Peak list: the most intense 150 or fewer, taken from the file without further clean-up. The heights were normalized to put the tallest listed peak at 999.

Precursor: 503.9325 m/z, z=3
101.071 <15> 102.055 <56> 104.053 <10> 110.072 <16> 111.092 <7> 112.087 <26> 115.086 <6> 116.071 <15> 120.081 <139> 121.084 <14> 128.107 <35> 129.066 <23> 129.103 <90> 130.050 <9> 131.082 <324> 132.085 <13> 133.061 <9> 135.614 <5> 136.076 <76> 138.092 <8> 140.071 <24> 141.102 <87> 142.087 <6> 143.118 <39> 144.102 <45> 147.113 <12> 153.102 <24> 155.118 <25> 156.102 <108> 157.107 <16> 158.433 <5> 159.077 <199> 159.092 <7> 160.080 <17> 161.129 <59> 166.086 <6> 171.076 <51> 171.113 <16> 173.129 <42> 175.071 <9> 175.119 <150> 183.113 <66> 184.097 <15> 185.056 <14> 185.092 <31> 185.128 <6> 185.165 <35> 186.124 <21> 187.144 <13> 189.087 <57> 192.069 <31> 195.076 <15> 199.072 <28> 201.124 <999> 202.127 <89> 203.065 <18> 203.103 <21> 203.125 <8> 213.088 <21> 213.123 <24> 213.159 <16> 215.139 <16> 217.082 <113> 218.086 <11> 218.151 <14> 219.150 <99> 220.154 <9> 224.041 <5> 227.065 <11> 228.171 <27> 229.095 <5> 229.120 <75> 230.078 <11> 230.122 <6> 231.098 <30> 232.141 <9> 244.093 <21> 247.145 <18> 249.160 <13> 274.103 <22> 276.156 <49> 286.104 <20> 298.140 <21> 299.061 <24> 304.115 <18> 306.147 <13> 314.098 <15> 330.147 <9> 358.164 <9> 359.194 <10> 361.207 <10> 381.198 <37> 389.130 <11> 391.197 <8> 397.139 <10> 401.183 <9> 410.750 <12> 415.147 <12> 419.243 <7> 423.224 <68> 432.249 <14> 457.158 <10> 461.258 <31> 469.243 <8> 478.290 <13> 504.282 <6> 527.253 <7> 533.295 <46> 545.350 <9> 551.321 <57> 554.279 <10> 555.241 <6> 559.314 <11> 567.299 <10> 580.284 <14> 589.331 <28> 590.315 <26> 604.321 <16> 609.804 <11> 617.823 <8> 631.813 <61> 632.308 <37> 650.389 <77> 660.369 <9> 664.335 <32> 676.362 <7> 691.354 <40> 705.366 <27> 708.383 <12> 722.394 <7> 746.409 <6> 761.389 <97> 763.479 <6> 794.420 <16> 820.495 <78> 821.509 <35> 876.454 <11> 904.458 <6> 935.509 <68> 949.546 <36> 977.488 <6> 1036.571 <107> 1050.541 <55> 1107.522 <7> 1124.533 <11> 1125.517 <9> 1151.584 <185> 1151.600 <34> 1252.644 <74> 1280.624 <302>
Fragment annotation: no assignments
Call: no confident match
Observed mass: 1508.776 Da

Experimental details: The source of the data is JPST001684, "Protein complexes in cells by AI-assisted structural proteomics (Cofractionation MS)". Biological source: Bacillus subtilis subsp. subtilis str. 168. Sample details: strain: 168. Digestion: trypsin. Instrument: Q Exactive.